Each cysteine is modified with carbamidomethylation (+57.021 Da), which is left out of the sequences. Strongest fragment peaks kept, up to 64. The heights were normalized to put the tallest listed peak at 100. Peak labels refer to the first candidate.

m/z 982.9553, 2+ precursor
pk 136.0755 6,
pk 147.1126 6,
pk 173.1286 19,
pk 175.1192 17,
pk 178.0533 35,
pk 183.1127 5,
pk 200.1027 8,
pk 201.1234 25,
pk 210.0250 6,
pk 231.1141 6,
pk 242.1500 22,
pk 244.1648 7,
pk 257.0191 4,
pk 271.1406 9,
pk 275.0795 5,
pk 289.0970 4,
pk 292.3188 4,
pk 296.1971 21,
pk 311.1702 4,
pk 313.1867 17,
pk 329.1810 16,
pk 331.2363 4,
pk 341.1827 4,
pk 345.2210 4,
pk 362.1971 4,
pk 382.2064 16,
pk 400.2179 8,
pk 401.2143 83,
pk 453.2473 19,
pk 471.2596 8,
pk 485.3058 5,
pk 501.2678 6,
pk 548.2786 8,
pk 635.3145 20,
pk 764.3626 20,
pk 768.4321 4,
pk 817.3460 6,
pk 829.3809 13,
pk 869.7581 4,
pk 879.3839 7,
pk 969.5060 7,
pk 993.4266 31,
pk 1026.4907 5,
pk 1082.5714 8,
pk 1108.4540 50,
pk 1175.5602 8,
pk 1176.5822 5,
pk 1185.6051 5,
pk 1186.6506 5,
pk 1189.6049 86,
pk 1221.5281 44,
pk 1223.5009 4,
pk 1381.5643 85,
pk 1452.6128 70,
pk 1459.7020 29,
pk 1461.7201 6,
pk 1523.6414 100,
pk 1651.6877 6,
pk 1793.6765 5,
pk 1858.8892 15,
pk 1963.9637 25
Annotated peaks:
175.12	y1
401.21	y3
548.28	y4
635.31	y5
764.36	y6
879.38	y7
993.43	y8
1108.45	y9
1221.53	y10
1381.56	y11
1452.61	y12
1523.64	y13
1651.69	y14
201.12	b2
817.35	y14-H2O^2+
183.11	b2-H2O
296.20	b3-H2O
173.13	a2
200.10	int(QA)
242.15	int(IQ)
271.14	int(QAA)
311.17	int(SIQ-H2O)
313.19	int(IQA)
329.18	int(SIQ)
400.22	int(SIQA)
Peptide call: ISIQAACLDNDESFPER
Confidence: high
Mods: only the fixed ones
Calculated mass: 1963.8946 Da
Mass error: +0.8 ppm
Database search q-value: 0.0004
Protein: Allantoate amidinohydrolase (NEMVEDRAFT_v1g235970, A7SUH3)
Protein positions: 114-130
Residues whose order the peaks leave open: I1-S2, P15-E16

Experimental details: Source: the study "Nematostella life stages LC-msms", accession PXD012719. The sample was taken from Nematostella vectensis. Enzymatic digestion was performed using trypsin. MS instrument: Q Exactive. Fragments with a clear isotope pattern were recalculated as singly charged ions.